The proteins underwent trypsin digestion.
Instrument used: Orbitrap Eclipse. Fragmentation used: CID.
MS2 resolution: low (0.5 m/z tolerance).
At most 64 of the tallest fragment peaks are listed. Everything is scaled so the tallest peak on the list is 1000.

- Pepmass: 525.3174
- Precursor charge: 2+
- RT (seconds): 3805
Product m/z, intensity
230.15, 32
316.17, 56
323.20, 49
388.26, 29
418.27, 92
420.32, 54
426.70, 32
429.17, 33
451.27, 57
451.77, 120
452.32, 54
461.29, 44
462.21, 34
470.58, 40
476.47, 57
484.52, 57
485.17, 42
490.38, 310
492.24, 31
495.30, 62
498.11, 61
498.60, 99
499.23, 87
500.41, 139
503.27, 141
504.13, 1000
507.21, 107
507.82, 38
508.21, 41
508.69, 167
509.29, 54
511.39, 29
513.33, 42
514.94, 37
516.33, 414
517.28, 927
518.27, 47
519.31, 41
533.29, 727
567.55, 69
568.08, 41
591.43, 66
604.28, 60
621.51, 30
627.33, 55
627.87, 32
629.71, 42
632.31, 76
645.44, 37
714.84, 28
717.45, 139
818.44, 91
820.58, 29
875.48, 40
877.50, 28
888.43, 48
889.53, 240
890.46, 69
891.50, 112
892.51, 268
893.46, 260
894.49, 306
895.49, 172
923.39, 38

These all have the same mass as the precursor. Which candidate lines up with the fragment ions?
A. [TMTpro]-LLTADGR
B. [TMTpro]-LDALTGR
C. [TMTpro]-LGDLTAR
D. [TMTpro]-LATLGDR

B, namely [TMTpro]-LDALTGR. Count the b and y ions that match: 5 for A, 8 for B, 3 for C and 4 for D.

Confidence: 99%
Assignments: {"y5": 517.28, "b2": 533.29, "precursor-H2O++": 516.33, "b4": 717.45, "b1": 418.27, "b5": 818.44, "y5-H2O": 499.23, "y6": 632.31, "b3": 604.28, "y3-NH3": 316.17, "y5 isotope": 518.27, "b6": 875.48, "y4-NH3": 429.17}